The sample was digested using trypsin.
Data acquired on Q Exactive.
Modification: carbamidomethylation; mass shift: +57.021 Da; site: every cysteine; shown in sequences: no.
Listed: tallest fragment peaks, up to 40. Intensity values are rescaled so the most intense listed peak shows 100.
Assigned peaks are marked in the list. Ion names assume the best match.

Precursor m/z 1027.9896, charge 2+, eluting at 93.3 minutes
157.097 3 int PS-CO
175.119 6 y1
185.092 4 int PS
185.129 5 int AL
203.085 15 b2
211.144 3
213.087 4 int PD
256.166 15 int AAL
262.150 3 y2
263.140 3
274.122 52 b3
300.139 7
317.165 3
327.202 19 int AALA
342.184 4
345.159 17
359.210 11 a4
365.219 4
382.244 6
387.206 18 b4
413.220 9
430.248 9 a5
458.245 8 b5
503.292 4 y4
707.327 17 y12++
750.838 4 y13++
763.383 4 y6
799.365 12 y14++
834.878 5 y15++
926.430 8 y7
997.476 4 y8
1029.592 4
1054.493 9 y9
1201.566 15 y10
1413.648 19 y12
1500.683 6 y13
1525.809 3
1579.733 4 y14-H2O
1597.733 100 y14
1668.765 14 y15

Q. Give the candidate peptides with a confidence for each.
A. MAALAPSPDFGAYMEQLSR
Chance of being right: 0.99

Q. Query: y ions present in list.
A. y1, y2, y4, y6, y7, y8, y9, y10, y12, y13, y14 and y15.

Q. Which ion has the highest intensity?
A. The peak at m/z 1597.733 is the ion y14, which here means the last 14 residues (PSPDFGAYMEQLSR), charge 1+.

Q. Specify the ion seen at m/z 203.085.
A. m/z 203.085 is assigned as b2, that is, the first 2 residues (MA), charge 1+.

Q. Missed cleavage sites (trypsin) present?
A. No missed cleavages.